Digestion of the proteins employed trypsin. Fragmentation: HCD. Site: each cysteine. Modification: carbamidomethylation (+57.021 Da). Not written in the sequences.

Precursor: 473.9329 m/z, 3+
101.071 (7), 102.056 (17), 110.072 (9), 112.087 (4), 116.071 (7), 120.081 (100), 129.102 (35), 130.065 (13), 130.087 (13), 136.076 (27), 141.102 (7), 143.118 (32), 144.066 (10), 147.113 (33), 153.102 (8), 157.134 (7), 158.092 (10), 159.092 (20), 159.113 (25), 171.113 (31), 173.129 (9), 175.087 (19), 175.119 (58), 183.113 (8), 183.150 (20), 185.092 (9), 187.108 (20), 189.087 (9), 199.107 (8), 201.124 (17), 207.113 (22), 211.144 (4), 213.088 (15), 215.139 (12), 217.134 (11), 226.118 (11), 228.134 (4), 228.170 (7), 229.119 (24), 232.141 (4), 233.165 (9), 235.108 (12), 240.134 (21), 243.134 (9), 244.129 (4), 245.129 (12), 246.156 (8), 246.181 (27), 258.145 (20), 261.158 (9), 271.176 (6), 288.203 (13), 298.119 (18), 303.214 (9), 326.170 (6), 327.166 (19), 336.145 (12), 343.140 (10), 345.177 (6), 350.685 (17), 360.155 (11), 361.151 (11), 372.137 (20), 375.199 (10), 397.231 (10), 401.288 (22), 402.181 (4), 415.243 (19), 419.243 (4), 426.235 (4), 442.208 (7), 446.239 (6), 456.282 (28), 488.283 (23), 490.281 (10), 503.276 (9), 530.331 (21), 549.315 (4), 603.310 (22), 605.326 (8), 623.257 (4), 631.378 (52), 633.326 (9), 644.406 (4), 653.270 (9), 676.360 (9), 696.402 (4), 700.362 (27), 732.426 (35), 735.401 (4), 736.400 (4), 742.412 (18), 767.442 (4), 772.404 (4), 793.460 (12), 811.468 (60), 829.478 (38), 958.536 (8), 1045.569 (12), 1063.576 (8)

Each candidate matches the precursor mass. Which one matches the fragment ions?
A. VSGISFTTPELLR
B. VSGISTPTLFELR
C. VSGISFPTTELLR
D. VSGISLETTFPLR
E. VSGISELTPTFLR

Option C: VSGISFPTTELLR.

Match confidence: 0.99
Fragment matches:
imm(E) 102.056
imm(R-NH3) 112.087
imm(F) 120.081
y1-NH3 158.092
a2 159.113
y1 175.119
b2 187.108
b3-H2O 226.118
int(SGI-H2O) 240.134
b3 244.129
int(SGI) 258.145
y2-NH3 271.176
y2 288.203
int(SGIS) 345.177
y3 401.288
y7 2+ 415.243
b5-H2O 426.235
y4 530.331
y5 631.378
y6 732.426
y7-H2O 811.468
y7 829.478
y8-H2O 958.536
y9-H2O 1045.569
y9 1063.576